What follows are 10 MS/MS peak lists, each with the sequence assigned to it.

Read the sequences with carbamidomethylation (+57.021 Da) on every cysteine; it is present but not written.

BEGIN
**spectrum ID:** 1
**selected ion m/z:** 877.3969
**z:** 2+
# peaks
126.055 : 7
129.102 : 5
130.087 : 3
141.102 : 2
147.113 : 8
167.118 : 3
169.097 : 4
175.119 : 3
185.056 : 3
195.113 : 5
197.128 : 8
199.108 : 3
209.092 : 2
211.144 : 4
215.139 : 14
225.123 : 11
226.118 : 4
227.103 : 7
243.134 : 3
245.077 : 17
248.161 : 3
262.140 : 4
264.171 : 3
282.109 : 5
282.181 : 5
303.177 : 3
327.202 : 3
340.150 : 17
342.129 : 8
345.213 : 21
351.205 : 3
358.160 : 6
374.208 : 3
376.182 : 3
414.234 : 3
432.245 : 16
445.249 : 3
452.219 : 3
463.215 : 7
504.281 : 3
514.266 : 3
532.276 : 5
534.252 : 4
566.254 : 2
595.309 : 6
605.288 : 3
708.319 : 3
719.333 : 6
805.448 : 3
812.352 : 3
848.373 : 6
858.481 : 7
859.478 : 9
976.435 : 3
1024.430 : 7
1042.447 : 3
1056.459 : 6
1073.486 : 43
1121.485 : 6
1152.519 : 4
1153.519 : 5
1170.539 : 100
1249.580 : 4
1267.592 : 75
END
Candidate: ELDEPPPQENAASNDK (prob. 99%)
Precursor mass error: -0.6 ppm | Backbone bonds with an ion: 14 of 15 | Stretches of unproven order: E1-L2
Fragment annotation:
147.11,y1
262.14,y2
376.18,y3
463.22,y4
534.25,y5
605.29,y6
719.33,y7
848.37,y8
976.44,y9
1073.49,y10
1170.54,y11
1267.59,y12
243.13,b2
358.16,b3
129.10,y1-H2O
130.09,y1-NH3
1056.46,y10-NH3
1152.52,y11-H2O
1153.52,y11-NH3
1249.58,y12-H2O
225.12,b2-H2O
340.15,b3-H2O
215.14,a2
167.12,PP-CO internal
195.11,PP internal
199.11,EP-CO internal
209.09,EP-H2O internal
226.12,PQ internal
227.10,EP internal
245.08,DE internal
342.13,DEP internal
566.25,PPQEN internal

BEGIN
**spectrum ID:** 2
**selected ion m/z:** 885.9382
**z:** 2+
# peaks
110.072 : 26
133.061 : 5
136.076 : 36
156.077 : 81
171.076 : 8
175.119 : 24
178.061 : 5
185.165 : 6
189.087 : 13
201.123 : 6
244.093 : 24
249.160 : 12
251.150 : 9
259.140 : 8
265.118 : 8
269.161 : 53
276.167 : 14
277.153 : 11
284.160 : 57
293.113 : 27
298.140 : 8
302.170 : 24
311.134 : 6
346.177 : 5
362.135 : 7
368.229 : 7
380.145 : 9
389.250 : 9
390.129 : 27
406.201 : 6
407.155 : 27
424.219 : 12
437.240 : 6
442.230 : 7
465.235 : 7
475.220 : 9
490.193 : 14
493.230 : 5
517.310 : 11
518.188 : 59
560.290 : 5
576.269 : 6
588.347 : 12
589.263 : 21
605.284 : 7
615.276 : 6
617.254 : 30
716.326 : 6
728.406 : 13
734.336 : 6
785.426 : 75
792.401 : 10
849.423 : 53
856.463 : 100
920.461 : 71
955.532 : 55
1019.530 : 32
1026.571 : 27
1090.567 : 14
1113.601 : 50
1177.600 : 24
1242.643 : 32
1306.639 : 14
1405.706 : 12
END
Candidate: TSLYESAVAGGM[Oxidation]AGAITR (prob. 99%)
Precursor mass error: +0.0 ppm | Backbone bonds with an ion: 14 of 17 | Stretches of unproven order: T1-S2, G11-M12, G14-A15
Fragment annotation:
175.12,y1
276.17,y2
389.25,y3
517.31,y5
588.35,y6
792.40,y8
849.42,y9
920.46,y10
1019.53,y11
1090.57,y12
1177.60,y13
1306.64,y14
189.09,b2
302.17,b3
465.24,b4
259.14,y2-NH3
728.41,y8-CH4SO
785.43,y9-CH4SO
856.46,y10-CH4SO
955.53,y11-CH4SO
1026.57,y12-CH4SO
1113.60,y13-CH4SO
1242.64,y14-CH4SO
1405.71,y15-CH4SO
171.08,b2-H2O
284.16,b3-H2O
576.27,b5-H2O
734.34,b7-H2O
437.24,a4
362.14,YES-H2O internal
380.15,YES internal
493.23,SLYE internal
136.08,Imm-Y

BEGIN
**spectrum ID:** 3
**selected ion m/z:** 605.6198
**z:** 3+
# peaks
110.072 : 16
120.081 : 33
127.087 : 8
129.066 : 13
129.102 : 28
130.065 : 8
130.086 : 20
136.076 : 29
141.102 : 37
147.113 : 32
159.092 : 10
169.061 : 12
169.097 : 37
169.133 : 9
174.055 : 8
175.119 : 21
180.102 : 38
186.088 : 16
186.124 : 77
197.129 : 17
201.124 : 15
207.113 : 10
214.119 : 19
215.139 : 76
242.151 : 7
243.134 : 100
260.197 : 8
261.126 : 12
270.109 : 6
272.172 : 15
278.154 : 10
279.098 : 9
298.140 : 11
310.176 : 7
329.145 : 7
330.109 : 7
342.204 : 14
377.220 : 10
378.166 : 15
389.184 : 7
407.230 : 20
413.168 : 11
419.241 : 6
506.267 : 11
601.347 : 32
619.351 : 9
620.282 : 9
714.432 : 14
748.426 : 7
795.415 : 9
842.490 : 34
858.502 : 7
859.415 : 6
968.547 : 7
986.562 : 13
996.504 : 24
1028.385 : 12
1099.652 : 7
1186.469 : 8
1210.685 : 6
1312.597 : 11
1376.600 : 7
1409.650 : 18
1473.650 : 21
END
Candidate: LEVPAEDAMHEM[Oxidation]WLK (prob. 85%)
Precursor mass error: -0.2 ppm | Backbone bonds with an ion: 6 of 14 | Protein: Unc-112-related protein isoform X2 (LOC118275325, A0A9R0DQN7) | Stretches of unproven order: L1-E2, A5-M9, H10-W13
Fragment annotation:
147.11,y1
260.20,y2
859.42,y6
1376.60,y11
1473.65,y12
243.13,b2
342.20,b3
129.10,y1-H2O
130.09,y1-NH3
795.42,y6-CH4SO
1312.60,y11-CH4SO
1409.65,y12-CH4SO
215.14,a2
298.14,PAE internal
413.17,PAED internal
110.07,Imm-H
159.09,Imm-W

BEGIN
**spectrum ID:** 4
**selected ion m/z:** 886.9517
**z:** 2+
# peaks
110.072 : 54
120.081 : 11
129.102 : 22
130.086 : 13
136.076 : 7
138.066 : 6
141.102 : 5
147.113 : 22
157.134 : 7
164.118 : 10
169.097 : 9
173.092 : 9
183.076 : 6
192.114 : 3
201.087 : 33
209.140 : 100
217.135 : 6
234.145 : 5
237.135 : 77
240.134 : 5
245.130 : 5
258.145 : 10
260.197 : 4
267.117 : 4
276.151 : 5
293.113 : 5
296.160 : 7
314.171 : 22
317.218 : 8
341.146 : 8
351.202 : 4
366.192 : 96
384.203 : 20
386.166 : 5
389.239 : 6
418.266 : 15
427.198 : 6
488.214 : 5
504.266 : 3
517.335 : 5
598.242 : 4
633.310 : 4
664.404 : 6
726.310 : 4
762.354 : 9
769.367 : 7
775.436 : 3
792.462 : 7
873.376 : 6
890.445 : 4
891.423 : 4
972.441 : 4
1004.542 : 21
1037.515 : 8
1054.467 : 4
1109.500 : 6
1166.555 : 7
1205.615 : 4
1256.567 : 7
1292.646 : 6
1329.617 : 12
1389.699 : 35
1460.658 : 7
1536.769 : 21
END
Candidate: HVFPSSNPDQFVTGLK (prob. 99%)
Precursor mass error: -0.3 ppm | Backbone bonds with an ion: 12 of 15 | Stretches of unproven order: H1-V2, S6-N7, P8-D9
Fragment annotation:
147.11,y1
260.20,y2
317.22,y3
418.27,y4
517.34,y5
664.40,y6
792.46,y7
1004.54,y9
1205.62,y11
1292.65,y12
1389.70,y13
1536.77,y14
237.14,b2
384.20,b3
769.37,b7
1109.50,b10
1256.57,b11
129.10,y1-H2O
130.09,y1-NH3
775.44,y7-NH3
366.19,b3-H2O
209.14,a2
217.14,FP-CO internal
240.13,VTG-H2O internal
245.13,FP internal
258.15,VTG internal
341.15,PDQ internal
386.17,PSSN internal
488.21,PDQF internal
598.24,PSSNPD internal
110.07,Imm-H
120.08,Imm-F

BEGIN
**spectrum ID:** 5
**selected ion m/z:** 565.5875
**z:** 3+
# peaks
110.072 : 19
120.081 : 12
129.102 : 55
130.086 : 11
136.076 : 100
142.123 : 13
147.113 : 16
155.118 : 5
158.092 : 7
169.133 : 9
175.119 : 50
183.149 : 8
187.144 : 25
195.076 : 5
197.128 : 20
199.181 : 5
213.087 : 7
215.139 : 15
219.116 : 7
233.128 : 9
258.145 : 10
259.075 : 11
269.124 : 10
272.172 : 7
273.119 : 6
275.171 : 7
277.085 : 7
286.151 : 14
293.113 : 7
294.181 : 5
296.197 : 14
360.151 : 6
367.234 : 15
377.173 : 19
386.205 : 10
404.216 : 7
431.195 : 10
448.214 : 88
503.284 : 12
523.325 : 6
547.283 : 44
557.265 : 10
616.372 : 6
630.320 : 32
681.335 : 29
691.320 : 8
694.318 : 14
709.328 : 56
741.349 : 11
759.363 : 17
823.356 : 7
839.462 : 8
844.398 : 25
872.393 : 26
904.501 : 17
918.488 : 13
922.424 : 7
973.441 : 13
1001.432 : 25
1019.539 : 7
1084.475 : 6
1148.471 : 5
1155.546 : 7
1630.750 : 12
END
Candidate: ERYPYYEM[Oxidation]VASDR (prob. 99%)
Precursor mass error: +0.0 ppm | Backbone bonds with an ion: 8 of 12 | Stretches of unproven order: E1-R2, Y3-Y5, S11-D12
Fragment annotation:
175.12,y1
377.17,y3
448.21,y4
547.28,y5
694.32,y6
823.36,y7
286.15,b2
709.33,b5
872.39,b6
1001.43,b7
1148.47,b8
158.09,y1-NH3
273.12,y2-NH3
360.15,y3-NH3
630.32,y6-CH4SO
759.36,y7-CH4SO
922.42,y8-CH4SO
269.12,b2-NH3
691.32,b5-H2O
1084.48,b8-CH4SO
681.34,a5
844.40,a6
973.44,a7
258.15,VAS internal
259.08,EM[Oxidation]-H2O internal
277.09,EM[Oxidation] internal
293.11,YE internal
136.08,Imm-Y

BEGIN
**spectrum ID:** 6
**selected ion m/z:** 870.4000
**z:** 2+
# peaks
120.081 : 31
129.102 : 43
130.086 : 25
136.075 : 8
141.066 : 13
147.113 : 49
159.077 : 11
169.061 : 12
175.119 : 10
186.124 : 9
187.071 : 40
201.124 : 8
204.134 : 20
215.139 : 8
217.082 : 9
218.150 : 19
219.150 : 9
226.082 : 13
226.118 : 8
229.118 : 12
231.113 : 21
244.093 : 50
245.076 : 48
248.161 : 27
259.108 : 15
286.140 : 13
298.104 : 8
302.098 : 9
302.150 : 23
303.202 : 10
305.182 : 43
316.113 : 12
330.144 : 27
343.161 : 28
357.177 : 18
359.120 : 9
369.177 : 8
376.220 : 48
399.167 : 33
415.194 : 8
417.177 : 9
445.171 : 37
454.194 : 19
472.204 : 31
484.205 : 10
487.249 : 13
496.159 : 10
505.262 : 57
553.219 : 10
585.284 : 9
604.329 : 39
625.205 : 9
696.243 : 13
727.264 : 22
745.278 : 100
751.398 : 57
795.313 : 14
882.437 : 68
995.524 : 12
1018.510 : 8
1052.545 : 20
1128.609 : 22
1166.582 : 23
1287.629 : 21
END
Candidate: [Gln->pyro-Glu]-QFADENGLMFVEASAK (prob. 99%)
Precursor mass error: -1.0 ppm | Backbone bonds with an ion: 14 of 15 | Stretches of unproven order: Q1-F2
Fragment annotation:
147.11,y1
218.15,y2
305.18,y3
376.22,y4
505.26,y5
604.33,y6
751.40,y7
882.44,y8
995.52,y9
1052.55,y10
1166.58,y11
259.11,b2
330.14,b3
445.17,b4
745.28,b7
129.10,y1-H2O
130.09,y1-NH3
201.12,y2-NH3
487.25,y5-H2O
727.26,b7-H2O
231.11,a2
302.15,a3
417.18,a4
141.07,AS-H2O internal
159.08,AS internal
187.07,AD internal
217.08,DE-CO internal
226.08,EN-H2O internal
229.12,VE internal
244.09,EN internal
245.08,DE internal
298.10,ADE-H2O internal
316.11,ADE internal
359.12,DEN internal
120.08,Imm-F

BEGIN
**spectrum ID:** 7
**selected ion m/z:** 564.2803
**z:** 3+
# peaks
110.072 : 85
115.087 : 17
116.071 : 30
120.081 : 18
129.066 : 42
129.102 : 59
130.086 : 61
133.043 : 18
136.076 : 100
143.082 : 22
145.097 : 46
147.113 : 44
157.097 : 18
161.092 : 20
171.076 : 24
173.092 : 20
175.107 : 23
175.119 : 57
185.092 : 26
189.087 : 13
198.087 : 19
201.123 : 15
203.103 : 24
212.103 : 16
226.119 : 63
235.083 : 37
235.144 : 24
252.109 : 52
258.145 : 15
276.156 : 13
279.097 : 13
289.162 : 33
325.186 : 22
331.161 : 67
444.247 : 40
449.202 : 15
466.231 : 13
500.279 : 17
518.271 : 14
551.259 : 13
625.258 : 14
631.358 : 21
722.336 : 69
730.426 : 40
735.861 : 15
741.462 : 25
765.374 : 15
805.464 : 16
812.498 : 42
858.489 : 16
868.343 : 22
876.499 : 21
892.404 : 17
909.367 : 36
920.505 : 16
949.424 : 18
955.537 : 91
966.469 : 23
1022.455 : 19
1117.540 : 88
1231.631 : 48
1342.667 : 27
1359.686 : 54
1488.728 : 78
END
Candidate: TTEQLSLEREEAER (prob. 90%)
Precursor mass error: +1.2 ppm | Backbone bonds with an ion: 4 of 13 | Stretches of unproven order: L5-E13
Fragment annotation:
175.12,y1
1231.63,y10
1359.69,y11
1488.73,y12
203.10,b2
551.26,y9-NH3^2
1342.67,y11-NH3
735.86,y12-H2O^2
185.09,b2-H2O
175.11,a2

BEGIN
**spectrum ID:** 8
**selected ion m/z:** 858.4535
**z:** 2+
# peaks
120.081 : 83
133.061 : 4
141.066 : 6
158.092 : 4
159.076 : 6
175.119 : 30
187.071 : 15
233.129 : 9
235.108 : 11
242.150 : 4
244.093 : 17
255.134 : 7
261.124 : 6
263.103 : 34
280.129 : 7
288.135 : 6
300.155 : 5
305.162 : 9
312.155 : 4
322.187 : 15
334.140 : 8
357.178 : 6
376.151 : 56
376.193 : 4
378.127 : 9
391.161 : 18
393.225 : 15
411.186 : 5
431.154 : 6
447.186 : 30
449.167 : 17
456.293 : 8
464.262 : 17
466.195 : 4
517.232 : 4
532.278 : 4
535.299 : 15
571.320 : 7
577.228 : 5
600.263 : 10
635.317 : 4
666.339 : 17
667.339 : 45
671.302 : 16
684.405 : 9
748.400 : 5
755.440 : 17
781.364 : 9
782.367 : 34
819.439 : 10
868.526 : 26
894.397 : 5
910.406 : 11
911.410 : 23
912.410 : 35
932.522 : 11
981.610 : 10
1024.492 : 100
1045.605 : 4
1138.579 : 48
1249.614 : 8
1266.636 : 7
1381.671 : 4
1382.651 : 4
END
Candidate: [Gln->pyro-Glu]-QIPYDAILALDVVM[Oxidation]R (prob. 90%)
Precursor mass error: -2.3 ppm | Backbone bonds with an ion: 7 of 14 | Stretches of unproven order: Q1-D5, D11-M14
Fragment annotation:
175.12,y1
635.32,y5
748.40,y6
819.44,y7
932.52,y8
1045.61,y9
600.26,b5
671.30,b6
158.09,y1-NH3
456.29,y4-CH4SO
571.32,y5-CH4SO
684.41,y6-CH4SO
755.44,y7-CH4SO
868.53,y8-CH4SO
981.61,y9-CH4SO

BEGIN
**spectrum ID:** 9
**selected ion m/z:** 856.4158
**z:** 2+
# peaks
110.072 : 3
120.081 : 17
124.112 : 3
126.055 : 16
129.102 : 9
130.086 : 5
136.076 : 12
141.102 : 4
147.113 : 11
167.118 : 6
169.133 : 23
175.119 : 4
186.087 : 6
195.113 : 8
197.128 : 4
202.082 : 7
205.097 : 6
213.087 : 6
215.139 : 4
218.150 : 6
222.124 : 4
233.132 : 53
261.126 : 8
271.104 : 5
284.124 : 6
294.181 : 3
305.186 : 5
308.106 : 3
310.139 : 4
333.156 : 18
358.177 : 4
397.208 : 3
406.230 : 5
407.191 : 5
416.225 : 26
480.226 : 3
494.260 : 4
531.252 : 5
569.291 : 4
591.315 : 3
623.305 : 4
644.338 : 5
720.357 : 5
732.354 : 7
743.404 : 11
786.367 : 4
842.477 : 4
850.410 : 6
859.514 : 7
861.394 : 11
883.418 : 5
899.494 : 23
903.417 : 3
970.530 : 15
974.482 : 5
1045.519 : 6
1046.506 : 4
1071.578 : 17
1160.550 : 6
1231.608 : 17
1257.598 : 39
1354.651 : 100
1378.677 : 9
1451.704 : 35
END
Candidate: M[Oxidation]IPPPDAIEYYTSAK (prob. 99%)
Precursor mass error: -0.2 ppm | Backbone bonds with an ion: 12 of 14 | Protein: Large ribosomal subunit protein uL15m (LOC118273266, A0A2H1VD17) | Stretches of unproven order: M1-I2, T12-S13
Fragment annotation:
147.11,y1
218.15,y2
406.23,y4
569.29,y5
732.35,y6
861.39,y7
974.48,y8
1045.52,y9
1160.55,y10
1257.60,y11
1354.65,y12
1451.70,y13
261.13,b2
358.18,b3
129.10,y1-H2O
130.09,y1-NH3
197.13,b2-CH4SO
294.18,b3-CH4SO
233.13,a2
167.12,PP-CO internal
195.11,PP internal
213.09,PD internal
284.12,PDA internal
310.14,PPD internal
397.21,PDAI internal
407.19,PPPD internal
494.26,PPDAI internal
591.32,PPPDAI internal
623.31,PPDAIE internal
136.08,Imm-Y

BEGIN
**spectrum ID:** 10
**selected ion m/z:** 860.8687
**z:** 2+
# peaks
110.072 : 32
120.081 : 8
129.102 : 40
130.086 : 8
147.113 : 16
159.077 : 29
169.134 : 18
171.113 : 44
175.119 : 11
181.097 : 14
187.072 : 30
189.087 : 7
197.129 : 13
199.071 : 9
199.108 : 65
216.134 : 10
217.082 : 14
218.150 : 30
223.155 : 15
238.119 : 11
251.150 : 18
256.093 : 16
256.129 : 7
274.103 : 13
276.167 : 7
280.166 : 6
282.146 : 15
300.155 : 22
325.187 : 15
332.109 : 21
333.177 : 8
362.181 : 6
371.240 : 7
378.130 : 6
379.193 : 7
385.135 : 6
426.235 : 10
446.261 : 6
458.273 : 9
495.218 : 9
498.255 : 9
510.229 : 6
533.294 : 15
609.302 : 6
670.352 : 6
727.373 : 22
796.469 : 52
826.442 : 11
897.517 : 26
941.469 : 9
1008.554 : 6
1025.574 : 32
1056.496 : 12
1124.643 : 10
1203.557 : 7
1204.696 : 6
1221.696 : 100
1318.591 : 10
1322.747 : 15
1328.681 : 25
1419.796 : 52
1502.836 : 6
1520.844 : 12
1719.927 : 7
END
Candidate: DASEDFDDVGHSLDAK (prob. 99%)
Precursor mass error: +0.3 ppm | Backbone bonds with an ion: 14 of 15 | Stretches of unproven order: D1-A2
Fragment annotation:
147.11,y1
218.15,y2
333.18,y3
446.26,y4
533.29,y5
670.35,y6
727.37,y7
826.44,y8
941.47,y9
1056.50,y10
1203.56,y11
1318.59,y12
187.07,b2
274.10,b3
129.10,y1-H2O
130.09,y1-NH3
256.09,b3-H2O
385.14,b4-H2O
159.08,a2
300.16,LDA internal
332.11,SED internal
378.13,DFD internal
110.07,Imm-H
120.08,Imm-F

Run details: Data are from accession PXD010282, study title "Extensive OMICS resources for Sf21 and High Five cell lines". The study's record names Spodoptera frugiperda and Trichoplusia ni. Digestion: trypsin. These are deconvoluted peaks, so an ion of higher charge, the precursor included, can appear at its 1+ m/z.